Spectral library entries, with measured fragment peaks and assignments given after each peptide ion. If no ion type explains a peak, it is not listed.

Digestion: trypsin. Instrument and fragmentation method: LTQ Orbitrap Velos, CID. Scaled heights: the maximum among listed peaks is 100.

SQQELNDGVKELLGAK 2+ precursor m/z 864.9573
	275.170: 8 [y3]
	388.254: 11 [y4]
	473.197: 14 [b4]
	501.338: 18 [y5]
	568.270: 7 [b5-H2O]
	586.279: 13 [b5]
	612.369: 7 [y6-H2O]
	628.864: 7 [y12^2]
	630.380: 22 [y6]
	693.386: 8 [y13^2]
	748.413: 13 [y14-H2O^2]
	748.900: 53 [y14-NH3^2]
	757.413: 38 [y14^2]
	798.327: 9 [b7-NH3]
	815.350: 37 [b7]
	914.564: 100 [y9]
	971.442: 8 [b9]
	1029.593: 21 [y10]
	1081.528: 8 [b10-H2O]
	1126.615: 12 [y11-NH3]
	1143.634: 42 [y11]
	1228.569: 13 [b11]
	1256.717: 31 [y12]
	1341.665: 9 [b12]
	1385.769: 13 [y13]
	1454.746: 15 [b13]
	1513.807: 7 [y14]
	1582.805: 6 [b15]
Confidence: almost certain, 99%

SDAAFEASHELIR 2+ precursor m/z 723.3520
	274.103: 10 [b3]
	277.117: 3 [FE internal]
	288.202: 5 [y2]
	317.143: 2 [a4]
	327.128: 3 [b4-H2O]
	345.139: 9 [b4]
	348.155: 3 [AFE internal]
	401.286: 12 [y3]
	419.193: 3 [AAFE internal]
	464.213: 3 [a5]
	468.747: 2 [y8-H2O^2]
	474.198: 5 [b5-H2O]
	477.752: 3 [y8^2]
	492.207: 9 [b5]
	530.328: 20 [y4]
	551.286: 31 [y9^2]
	577.797: 2 [y10-H2O^2]
	586.805: 22 [y10^2]
	603.239: 7 [b6-H2O]
	613.317: 6 [y11-H2O^2]
	621.249: 9 [b6]
	622.323: 100 [y11^2]
	667.386: 27 [y5]
	674.276: 5 [b7-H2O]
	679.834: 3 [y12^2]
	692.285: 8 [b7]
	714.347: 4 [prec-H2O^2]
	736.411: 3 [y6-H2O]
	754.418: 46 [y6]
	761.305: 3 [b8-H2O]
	779.317: 3 [b8]
	807.450: 2 [y7-H2O]
	825.454: 55 [y7]
	888.379: 2 [a9]
	898.368: 4 [b9-H2O]
	916.378: 7 [b9]
	936.484: 3 [y8-H2O]
	954.498: 51 [y8]
	1045.422: 10 [b10]
	1101.567: 27 [y9]
	1158.506: 9 [b11]
	1172.606: 4 [y10]
	1271.587: 15 [b12]
Confidence: almost certain, 99%

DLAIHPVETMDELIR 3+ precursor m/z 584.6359
	175.119: 2 [y1]
	201.123: 25 [a2]
	229.118: 12 [b2]
	288.202: 7 [y2]
	300.155: 8 [b3]
	323.181: 2 [y5^2]
	388.701: 4 [y6^2]
	401.285: 6 [y3]
	413.239: 2 [b4]
	438.232: 3 [b8^2]
	439.225: 7 [y7^2]
	479.755: 2 [b9-H2O^2]
	488.759: 6 [b9^2]
	530.328: 6 [y4]
	545.272: 11 [b10-H2O^2]
	554.277: 11 [b10^2]
	601.805: 2 [y10^2]
	611.789: 4 [b11^2]
	645.354: 26 [y5]
	661.331: 3 [y11-H2O^2]
	670.335: 6 [y11^2]
	676.312: 6 [b12^2]
	717.874: 6 [y12-H2O^2]
	726.877: 26 [y12^2]
	732.854: 8 [b13^2]
	753.393: 18 [y13-H2O^2]
	762.397: 100 [y13^2]
	776.395: 4 [y6]
	789.395: 5 [b14^2]
	789.897: 6 [b14^2 isotope]
	875.460: 4 [b8]
	877.447: 3 [y7]
	976.508: 4 [b9]
Confidence: almost certain, 99%

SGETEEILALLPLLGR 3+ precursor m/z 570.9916
	232.139: 3 [y2]
	278.183: 15 [y5^2]
	334.725: 4 [y6^2]
	345.223: 4 [y3]
	426.784: 2 [y8^2]
	458.305: 3 [y4]
	555.360: 100 [y5]
	668.443: 10 [y6]
	781.525: 3 [y7]
	859.397: 3 [b8]
	930.438: 12 [b9]
	1025.507: 2 [b10-H2O]
	1043.523: 21 [b10]
	1156.611: 4 [b11]
Confidence: almost certain, 99%